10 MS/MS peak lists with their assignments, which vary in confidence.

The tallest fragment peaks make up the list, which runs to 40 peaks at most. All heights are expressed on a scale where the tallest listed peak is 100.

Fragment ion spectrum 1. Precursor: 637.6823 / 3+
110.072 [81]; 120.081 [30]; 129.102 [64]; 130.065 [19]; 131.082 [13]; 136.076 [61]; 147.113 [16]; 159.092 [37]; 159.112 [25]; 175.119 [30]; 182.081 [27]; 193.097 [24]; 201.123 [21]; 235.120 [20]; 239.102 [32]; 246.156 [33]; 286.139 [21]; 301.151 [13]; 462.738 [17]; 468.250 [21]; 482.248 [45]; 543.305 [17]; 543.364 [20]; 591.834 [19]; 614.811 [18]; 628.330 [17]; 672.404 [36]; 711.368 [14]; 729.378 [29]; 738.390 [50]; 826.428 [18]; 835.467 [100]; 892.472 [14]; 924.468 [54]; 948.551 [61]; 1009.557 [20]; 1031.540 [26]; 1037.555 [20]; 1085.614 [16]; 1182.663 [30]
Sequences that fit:
1) KGDLVDTPHLYEALLAR 0.99
Chemical formula: C86H139N23O26
Ions assigned: 835.467 (y7), 110.072 (Imm-H), 948.551 (y8), 136.076 (Imm-Y), 482.248 (b9^2), 672.404 (y6), 246.156 (y2), 175.119 (y1), 1182.663 (y10), 729.378 (b7), 286.139 (int(GDL)), 235.120 (int(PH)), 543.364 (y5), 591.834 (y10^2), 826.428 (b8), 628.330 (b6), 543.305 (y9^2), 1085.614 (y9), 711.368 (b7-18), 301.151 (b3)

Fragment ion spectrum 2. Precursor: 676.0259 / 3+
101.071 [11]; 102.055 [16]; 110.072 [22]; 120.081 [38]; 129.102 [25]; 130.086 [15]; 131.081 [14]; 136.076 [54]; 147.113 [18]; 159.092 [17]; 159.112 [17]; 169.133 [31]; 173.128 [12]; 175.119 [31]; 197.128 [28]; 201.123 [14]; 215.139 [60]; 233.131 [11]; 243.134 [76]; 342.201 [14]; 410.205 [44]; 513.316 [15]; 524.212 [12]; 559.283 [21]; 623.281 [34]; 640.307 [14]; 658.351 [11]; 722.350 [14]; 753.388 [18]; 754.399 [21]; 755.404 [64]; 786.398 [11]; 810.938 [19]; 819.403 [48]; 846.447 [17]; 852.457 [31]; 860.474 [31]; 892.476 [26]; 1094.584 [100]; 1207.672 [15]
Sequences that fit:
1) LEVLGRPDVDIPVVM[Oxidation]SDR 0.99
Chemical formula: C87H148N24O29S
Ions assigned: 1094.584 (b10), 243.134 (b2), 755.404 (y7-64), 215.139 (a2), 819.403 (y7), 410.205 (y7^2), 623.281 (y5), 860.474 (y16-64^2), 169.133 (int(PV-28)), 175.119 (y1), 197.128 (int(PV)), 892.476 (y16^2), 754.399 (y14-64^2), 559.283 (y5-64), 102.055 (Imm-E), 1207.672 (b11), 342.201 (b3), 722.350 (y6), 524.212 (y4), 658.351 (y6-64), 786.398 (y14^2)

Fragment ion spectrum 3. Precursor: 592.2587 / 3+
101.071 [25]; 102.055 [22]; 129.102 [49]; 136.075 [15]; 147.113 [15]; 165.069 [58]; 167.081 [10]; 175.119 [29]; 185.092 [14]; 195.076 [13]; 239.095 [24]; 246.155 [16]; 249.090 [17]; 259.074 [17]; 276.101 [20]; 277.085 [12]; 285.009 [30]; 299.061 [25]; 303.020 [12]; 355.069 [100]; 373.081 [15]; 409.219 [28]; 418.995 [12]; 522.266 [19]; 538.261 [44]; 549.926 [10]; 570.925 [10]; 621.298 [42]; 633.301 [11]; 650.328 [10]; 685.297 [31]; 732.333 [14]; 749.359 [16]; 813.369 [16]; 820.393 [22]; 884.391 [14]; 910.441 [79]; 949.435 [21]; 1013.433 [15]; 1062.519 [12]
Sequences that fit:
1) M[Oxidation]EEDKLEAQM[Oxidation]EYAR 0.99
Chemical formula: C72H115N19O29S2
Ions assigned: 538.261 (y4), 621.298 (y5-64), 685.297 (y5), 175.119 (y1), 409.219 (y3), 101.071 (Imm-Q), 102.055 (Imm-E), 820.393 (y7-64), 949.435 (y8-64), 259.074 (b2-18), 249.090 (a2), 246.155 (y2), 749.359 (y6-64), 136.075 (Imm-Y), 1013.433 (y8), 884.391 (y7), 277.085 (b2), 1062.519 (y9-64), 570.925 (p-64^3)

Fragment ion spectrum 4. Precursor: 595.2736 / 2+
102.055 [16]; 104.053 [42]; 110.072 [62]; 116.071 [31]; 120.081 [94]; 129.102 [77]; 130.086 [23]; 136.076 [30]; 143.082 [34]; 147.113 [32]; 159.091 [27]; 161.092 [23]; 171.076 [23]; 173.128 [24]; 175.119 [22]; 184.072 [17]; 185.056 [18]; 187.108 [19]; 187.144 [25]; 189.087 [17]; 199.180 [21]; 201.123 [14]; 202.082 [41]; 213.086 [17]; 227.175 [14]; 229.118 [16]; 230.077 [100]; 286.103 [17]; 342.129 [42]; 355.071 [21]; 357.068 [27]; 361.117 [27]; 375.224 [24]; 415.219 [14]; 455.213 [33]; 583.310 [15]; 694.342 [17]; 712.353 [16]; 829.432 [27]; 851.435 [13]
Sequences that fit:
1) NDMPDELKEV 0.90
Chemical formula: C49H80N12O20S
Ions assigned: 230.077 (b2), 104.053 (Imm-M), 342.129 (int(PDE)), 202.082 (a2), 455.213 (int(PDEL)), 361.117 (b3), 829.432 (y7), 375.224 (y3), 712.353 (int(PDELKE)), 102.055 (Imm-E), 229.118 (y2-18), 583.310 (int(PDELK)), 415.219 (y7^2)

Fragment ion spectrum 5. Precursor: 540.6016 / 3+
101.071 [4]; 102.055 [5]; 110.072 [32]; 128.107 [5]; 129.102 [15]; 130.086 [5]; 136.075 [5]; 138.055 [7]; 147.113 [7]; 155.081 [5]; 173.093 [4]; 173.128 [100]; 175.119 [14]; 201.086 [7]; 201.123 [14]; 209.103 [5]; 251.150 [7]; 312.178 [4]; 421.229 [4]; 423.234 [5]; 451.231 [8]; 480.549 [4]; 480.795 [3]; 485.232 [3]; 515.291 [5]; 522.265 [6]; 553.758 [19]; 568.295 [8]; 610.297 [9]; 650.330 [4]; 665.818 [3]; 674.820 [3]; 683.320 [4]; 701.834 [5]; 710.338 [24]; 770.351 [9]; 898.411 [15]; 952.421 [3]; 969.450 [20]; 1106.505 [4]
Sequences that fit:
1) SIAELHAQSDQQHR 0.99
Chemical formula: C66H106N24O24
Ions assigned: 173.128 (a2), 110.072 (Imm-H), 710.338 (y12^2), 969.450 (y8), 553.758 (y9^2), 898.411 (y7), 175.119 (y1), 201.123 (b2), 770.351 (y6), 610.297 (y10^2), 568.295 (y4), 451.231 (int(AELH)), 251.150 (int(LH)), 201.086 (int(AE)), 102.055 (Imm-E), 209.103 (int(HA)), 1106.505 (y9), 683.320 (y5), 101.071 (Imm-Q), 312.178 (y2), 173.093 (int(AE-28)), 674.820 (y11^2), 952.421 (y8-17), 665.818 (y11-18^2), 485.232 (y8^2)

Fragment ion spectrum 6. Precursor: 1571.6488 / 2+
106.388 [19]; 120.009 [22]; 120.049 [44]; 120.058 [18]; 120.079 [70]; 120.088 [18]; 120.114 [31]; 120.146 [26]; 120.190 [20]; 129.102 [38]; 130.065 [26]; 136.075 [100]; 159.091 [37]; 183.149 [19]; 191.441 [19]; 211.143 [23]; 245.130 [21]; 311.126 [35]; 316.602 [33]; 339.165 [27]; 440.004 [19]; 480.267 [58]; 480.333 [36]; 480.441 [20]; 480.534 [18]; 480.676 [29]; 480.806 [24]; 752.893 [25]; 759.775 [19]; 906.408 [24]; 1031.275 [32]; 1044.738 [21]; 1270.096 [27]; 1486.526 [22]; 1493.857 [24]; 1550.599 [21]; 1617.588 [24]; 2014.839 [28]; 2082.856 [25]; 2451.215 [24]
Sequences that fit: no peptide assigned

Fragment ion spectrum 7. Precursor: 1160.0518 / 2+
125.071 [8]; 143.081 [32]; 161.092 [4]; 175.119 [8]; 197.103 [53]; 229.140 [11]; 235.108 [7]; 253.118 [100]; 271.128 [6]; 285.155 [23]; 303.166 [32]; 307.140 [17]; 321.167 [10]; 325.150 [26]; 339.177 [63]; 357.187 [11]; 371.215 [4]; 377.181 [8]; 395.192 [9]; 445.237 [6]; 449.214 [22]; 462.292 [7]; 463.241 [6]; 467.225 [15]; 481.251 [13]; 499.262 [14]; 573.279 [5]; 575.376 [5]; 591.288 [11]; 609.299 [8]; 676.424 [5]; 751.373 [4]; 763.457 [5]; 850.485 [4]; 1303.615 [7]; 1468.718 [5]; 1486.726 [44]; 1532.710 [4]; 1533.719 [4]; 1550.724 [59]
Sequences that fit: none found

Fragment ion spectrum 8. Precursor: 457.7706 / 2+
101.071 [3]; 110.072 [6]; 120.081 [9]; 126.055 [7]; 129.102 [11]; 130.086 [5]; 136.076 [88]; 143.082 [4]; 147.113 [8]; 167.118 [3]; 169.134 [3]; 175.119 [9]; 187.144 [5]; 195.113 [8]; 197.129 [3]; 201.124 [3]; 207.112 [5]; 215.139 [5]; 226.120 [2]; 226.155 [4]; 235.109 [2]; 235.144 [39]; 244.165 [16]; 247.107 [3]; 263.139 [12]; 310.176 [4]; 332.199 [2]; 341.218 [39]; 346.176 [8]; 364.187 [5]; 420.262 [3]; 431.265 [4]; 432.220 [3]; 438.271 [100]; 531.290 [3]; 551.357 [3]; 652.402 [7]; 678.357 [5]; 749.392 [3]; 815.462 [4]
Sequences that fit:
1) YISLPPPK 0.90
Chemical formula: C45H71N9O11
Ions assigned: 438.271 (y4), 136.076 (Imm-Y), 341.218 (y3), 244.165 (y2), 129.102 (y1-18), 147.113 (y1), 346.176 (b3-18), 195.113 (int(PP)), 364.187 (b3), 130.086 (y1-17), 226.155 (y2-18), 167.118 (int(PP-28)), 551.357 (y5), 420.262 (y4-18), 201.124 (int(IS))

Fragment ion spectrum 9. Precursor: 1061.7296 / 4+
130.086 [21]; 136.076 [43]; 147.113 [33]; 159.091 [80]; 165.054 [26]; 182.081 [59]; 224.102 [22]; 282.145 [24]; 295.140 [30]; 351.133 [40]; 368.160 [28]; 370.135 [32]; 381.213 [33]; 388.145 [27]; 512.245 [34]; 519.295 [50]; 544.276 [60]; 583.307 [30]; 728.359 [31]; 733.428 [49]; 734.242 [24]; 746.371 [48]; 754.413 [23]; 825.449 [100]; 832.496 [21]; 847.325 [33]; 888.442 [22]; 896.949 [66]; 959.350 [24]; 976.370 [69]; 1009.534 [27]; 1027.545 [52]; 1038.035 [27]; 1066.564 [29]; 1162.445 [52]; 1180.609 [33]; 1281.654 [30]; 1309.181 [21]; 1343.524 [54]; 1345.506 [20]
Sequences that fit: unassigned

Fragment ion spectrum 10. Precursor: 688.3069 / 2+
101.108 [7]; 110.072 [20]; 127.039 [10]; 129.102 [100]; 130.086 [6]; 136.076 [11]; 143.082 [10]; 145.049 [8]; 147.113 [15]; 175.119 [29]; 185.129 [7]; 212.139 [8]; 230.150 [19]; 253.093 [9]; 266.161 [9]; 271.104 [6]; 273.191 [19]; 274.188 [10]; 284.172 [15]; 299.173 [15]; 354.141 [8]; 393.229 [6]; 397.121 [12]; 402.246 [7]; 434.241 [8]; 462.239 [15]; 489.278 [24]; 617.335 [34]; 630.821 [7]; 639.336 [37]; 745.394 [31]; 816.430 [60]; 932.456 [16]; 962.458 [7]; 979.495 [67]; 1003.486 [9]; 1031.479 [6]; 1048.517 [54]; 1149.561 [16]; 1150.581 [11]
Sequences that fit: unknown

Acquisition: Sample: Drosophila melanogaster. Cleaved with trypsin. Fragmentation was carried out by HCD, with Q Exactive as the instrument.